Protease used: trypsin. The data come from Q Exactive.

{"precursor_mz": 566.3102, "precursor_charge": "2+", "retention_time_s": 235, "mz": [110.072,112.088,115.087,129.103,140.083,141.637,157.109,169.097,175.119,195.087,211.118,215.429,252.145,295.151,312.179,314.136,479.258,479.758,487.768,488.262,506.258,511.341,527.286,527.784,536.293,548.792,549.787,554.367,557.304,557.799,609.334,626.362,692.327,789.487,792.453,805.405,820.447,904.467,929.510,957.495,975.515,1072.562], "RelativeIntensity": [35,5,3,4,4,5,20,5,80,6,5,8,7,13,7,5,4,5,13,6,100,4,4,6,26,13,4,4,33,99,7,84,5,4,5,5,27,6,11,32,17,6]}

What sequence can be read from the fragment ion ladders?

The precursor's neutral mass is 1130.606 Da, given m/z 566.3102 and charge 2+.

Series: y; read from: C-terminus; start: water plus a proton (19.018):
y1 175.119: +156.101 = R
y2 312.179: +137.060 = H
y4 506.258: +194.079 = maybe G + H; order not shown
y(n) 692.327: +186.069 = maybe W, or A + D, or E + G; order not shown
y(n) 805.405: +113.078 = L/I
y(n) 904.467: +99.062 = V
y(n) 975.515: +71.048 = A
Whole peptide (MH+) minus the last y ion: 156.10 = R

Starting from a proton (1.007), the b series reads from the N-terminus:
b(n) 511.341: +510.334 = an unread stretch
b(n) 626.362: +115.021 = D
b(n) 820.447: +194.085 = maybe G + H; order not shown
b(n) 957.495: +137.048 = H
From the final b ion to the whole peptide (MH+ minus water): 156.11 = R

The complement of y 692.327 lies 71.05 from b 511.341: A

Result: RAVLAD{194.085}HR, incomplete where a mass is shown. L = Leu or Ile.

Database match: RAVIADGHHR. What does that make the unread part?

GH weighs 194.080, for the gap of 194.085.
Whole peptide: calculated 1130.606 Da, measured 1130.606.

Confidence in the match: firm
Assigned peaks: H immonium (110.072) | R-NH3 immonium (112.088) | y(1)-H2O (157.109) | y(1) (175.119) | int. GH (195.087) | b(2)-NH3 (211.118) | y(2)-NH3 (295.151) | y(2) (312.179) | b(9)^2 (479.258) | y(9)^2 (488.262) | y(4) (506.258) | b(5) (511.341) | parent-H2O^2 (557.304) | parent-NH3^2 (557.799) | b(6)-NH3 (609.334) | b(6) (626.362) | y(6) (692.327) | a(8) (792.453) | y(7) (805.405) | b(8) (820.447) | y(8) (904.467) | a(9) (929.510) | b(9) (957.495) | y(9) (975.515)